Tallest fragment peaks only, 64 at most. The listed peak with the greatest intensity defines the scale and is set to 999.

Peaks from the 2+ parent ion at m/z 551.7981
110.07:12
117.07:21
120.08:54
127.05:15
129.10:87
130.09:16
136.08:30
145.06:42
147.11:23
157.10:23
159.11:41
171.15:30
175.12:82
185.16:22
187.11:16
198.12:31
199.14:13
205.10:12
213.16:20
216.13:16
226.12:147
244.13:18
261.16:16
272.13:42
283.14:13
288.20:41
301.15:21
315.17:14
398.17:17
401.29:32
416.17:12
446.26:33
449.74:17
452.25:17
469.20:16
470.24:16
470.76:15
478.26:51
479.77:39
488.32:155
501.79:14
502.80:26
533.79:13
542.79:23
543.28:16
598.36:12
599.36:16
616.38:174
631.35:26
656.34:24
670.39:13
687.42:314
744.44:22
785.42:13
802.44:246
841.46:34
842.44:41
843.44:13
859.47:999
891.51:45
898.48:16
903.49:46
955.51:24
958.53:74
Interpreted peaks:
mz,ion
175.12,y1 +R
288.20,y2 +I
401.29,y3 +L
488.32,y4 +S
616.38,y5 +Q
687.42,y6 +A
802.44,y7 +D
859.47,y8 +G
958.53,y9 +V
479.77,y9 2+
145.06,b2 +GS
244.13,b3 +V
301.15,b4 +G
416.17,b5 +D
598.36,y5-H2O
599.36,y5-NH3
670.39,y6-NH3
785.42,y7-NH3
841.46,y8-H2O
842.44,y8-NH3
470.76,y9-H2O 2+
127.05,b2-H2O
226.12,b3-H2O
283.14,b4-H2O
398.17,b5-H2O
469.20,b6-H2O
117.07,a2
216.13,a3
542.79,precursor-H2O 2+
543.28,precursor-NH3 2+
129.10,VG-CO internal
157.10,VG internal
159.11,SV-CO internal
187.11,SV internal
272.13,VGD internal
Proposed peptide: GSVGDAQSLIR [confident, 99%]
Calculated mass: 1101.5778 Da | Precursor error: +3.5 ppm | Matched intensity: 81% | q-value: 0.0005 | Protein: Proteasome subunit beta (psmB, Q6LZD4) | Residues: 61-71 | Observed mass: 1101.582 Da | Cleavage: one end was not made by the enzyme | Residues whose order the peaks leave open: G1-S2

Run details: Organisms in this study: Nitratidesulfovibrio vulgaris str. Hildenborough and Methanococcus maripaludis S2. Sample details: treatment: monoculture; material: whole cells; medium: CCMA medium, anaerobic, 37 °C; time: stationary phase. The proteins had been digested by trypsin. The measurements used Orbitrap Exploris 480 as the mass spectrometer and HCD for fragmentation.